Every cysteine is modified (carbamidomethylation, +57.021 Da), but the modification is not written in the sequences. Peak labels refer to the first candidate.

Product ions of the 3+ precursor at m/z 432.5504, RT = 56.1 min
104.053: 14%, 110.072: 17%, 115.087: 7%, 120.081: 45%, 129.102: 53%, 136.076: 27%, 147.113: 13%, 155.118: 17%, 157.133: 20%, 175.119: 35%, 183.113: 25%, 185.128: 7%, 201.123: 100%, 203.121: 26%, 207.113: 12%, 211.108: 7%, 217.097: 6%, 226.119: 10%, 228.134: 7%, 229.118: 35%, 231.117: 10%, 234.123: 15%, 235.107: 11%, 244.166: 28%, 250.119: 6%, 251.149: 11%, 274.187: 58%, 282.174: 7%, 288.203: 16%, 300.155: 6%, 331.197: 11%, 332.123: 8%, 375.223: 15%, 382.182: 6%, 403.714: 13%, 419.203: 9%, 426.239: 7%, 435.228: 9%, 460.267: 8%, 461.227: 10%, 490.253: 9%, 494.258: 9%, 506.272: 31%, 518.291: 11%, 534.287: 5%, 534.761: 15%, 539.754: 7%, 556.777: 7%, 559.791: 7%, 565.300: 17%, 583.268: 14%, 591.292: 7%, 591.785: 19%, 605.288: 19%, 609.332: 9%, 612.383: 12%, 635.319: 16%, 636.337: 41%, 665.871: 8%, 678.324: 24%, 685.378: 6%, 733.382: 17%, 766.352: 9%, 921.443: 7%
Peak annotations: immonium F at 120.081 | y1 at 175.119 | b2-NH3 at 211.108 | b2 at 228.134 | y2 at 288.203 | y6 2+ at 403.714 | y7 2+ at 461.227 | y4 at 518.291 | y8 2+ at 534.761 | y9-NH3 2+ at 583.268 | y9 2+ at 591.785 | y5 at 678.324 | y7 at 921.443
Candidates, best first: {"LNFDKCTELR": "firm, 99%"}
Molecular formula: C55H90N16O18S
Calculated mass: 1294.6340 Da
Precursor error: -3.5 ppm
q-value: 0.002
Organism: Nematostella vectensis
Neutral mass: 1294.629 Da
Order not shown by the fragments: T7-E8

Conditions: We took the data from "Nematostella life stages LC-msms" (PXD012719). The sample derives from Nematostella vectensis. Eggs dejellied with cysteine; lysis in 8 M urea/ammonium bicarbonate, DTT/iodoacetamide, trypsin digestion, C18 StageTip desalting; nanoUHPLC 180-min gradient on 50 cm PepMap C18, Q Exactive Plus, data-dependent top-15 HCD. enzyme=trypsin. Fragmented by HCD.